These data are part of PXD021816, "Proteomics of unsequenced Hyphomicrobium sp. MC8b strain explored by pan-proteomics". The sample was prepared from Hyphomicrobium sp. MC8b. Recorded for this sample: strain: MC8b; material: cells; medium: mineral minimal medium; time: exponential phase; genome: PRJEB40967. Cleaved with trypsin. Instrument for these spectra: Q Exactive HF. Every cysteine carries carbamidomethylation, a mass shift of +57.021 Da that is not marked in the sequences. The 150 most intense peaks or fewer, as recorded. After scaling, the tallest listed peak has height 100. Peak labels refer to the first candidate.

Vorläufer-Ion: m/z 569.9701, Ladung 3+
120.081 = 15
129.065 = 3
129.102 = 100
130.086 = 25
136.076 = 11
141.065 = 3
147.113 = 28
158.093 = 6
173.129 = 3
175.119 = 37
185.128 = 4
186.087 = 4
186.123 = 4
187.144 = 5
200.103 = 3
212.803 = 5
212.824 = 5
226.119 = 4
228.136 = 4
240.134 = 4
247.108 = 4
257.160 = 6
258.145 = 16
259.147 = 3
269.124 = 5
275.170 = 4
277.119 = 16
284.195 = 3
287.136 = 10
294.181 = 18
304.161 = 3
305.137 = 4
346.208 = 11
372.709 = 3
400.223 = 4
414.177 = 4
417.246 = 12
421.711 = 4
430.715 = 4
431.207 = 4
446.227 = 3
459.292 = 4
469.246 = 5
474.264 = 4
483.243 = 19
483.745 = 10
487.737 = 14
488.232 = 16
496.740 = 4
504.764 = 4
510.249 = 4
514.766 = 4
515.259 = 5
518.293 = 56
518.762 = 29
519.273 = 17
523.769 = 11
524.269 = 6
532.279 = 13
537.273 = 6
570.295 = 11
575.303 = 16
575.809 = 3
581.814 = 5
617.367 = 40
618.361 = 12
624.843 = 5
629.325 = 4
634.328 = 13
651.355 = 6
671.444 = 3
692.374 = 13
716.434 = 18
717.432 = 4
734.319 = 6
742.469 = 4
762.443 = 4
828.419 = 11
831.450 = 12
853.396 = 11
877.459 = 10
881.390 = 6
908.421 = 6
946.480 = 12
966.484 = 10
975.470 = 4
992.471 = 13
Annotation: 175.119: y1 +R | 304.161: y2 +E | 417.246: y3 +I | 518.293: y4 +T | 617.367: y5 +V | 716.434: y6 +V | 831.450: y7 +D | 946.480: y8 +D | 634.328: b5 | 877.459: b7 +KD | 992.471: b8 +D | 496.740: b8²⁺ | 158.093: y1-NH3 | 287.136: y2-NH3 | 400.223: y3-NH3 | 431.207: b3-NH3 | 372.709: b6-H2O²⁺ | 430.715: b7-NH3²⁺ | 975.470: b8-NH3 | 487.737: b8-H2O²⁺ | 488.232: b8-NH3²⁺ | 537.273: b9-H2O²⁺ | 136.076: imm. Y | 717.432: y6 M+1
Proposed sequence: QYRVSKDDVVTIER
Posterior probability: 99%
PTMs: none | Precursor mass error: -3.9 ppm | Backbone bonds with an ion: 9 of 13 | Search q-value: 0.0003 | Observed mass: 1706.888 Da